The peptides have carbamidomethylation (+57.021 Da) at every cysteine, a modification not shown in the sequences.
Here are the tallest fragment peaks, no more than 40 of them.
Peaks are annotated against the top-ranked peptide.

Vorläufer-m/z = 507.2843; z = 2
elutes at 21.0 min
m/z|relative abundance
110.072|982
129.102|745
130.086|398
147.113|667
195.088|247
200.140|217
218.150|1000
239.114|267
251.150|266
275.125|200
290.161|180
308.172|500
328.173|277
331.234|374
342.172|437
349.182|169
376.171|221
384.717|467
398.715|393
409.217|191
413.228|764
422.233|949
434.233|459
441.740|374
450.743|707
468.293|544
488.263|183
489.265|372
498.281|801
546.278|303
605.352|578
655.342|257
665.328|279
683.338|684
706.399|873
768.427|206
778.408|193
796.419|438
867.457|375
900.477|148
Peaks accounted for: y1 at 147.113 | y2 at 218.150 | y3 at 331.234 | y4 at 468.293 | y5 at 605.352 | y6 at 706.399 | y7^2 at 422.233 | y8 at 900.477 | y8^2 at 450.743 | b3 at 308.172 | b4 at 409.217 | b5 at 546.278 | b6 at 683.338 | b6^2 at 342.172 | b7 at 796.419 | b7^2 at 398.715 | b8 at 867.457 | b8^2 at 434.233 | y1-18 at 129.102 | y1-17 at 130.086 | y2-18 at 200.140 | y7-18^2 at 413.228 | y8-18^2 at 441.740 | b3-18 at 290.161 | b6-18 at 665.328 | b7-18 at 778.408 | a6 at 655.342 | a7 at 768.427 | prec-18^2 at 498.281 | int(GH) at 195.088 | int(HT) at 239.114 | int(HL) at 251.150 | int(HH) at 275.125 | int(HTH) at 376.171 | imm(H) at 110.072
Top hit: LGHTHHLAK, probability 99%
Theoretical neutral mass: 1012.5566 Da; Mass error: -2.6 ppm; Intensity explained: 92%; Bonds covered: 8 of 8; Protein: Importin-4 (IPO4, Q8TEX9); Species: Homo sapiens; Observed mass: 1012.554 Da

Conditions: The biological material was derived from Homo sapiens. The data were collected using HCD fragmentation.